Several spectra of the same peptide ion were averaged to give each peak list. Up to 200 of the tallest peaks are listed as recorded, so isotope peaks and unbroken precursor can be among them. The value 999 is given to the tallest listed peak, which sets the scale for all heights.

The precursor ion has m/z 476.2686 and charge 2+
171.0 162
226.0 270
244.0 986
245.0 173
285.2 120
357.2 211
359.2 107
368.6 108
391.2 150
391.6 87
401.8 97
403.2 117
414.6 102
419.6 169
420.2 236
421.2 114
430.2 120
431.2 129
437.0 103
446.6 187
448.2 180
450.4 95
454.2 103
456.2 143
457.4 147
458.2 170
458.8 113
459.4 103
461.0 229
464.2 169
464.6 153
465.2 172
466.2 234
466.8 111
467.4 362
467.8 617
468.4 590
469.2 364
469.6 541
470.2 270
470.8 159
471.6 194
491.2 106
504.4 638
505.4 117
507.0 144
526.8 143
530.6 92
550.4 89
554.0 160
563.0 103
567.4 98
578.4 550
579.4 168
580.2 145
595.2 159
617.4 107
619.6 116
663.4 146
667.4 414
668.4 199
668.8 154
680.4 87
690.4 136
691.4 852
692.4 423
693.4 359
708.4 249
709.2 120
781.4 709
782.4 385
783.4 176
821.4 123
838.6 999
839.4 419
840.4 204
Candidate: IGNYFIPK
ID confidence: 99%
Lower-ranked matches: n/a
Mods: none | Monoisotopic mass: 950.5226 Da | Matched intensity: 37% | Backbone bonds with an ion: 6 of 7
Peak assignments:
171.0	b2
244.0	y2
285.2	b3
357.2	y3
430.2	b4-H2O
431.2	b4-NH3
448.2	b4
467.4	p-H2O++
504.4	y4
505.4	y4 isotope
595.2	b5
667.4	y5
668.4	y5 isotope
690.4	b6-H2O
708.4	b6
781.4	y6
782.4	y6 isotope
838.6	y7
839.4	y7 isotope

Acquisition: Sample origin: Danio rerio. The fragments were produced by CID. Fragment masses are of low resolution, good to about 0.5 m/z.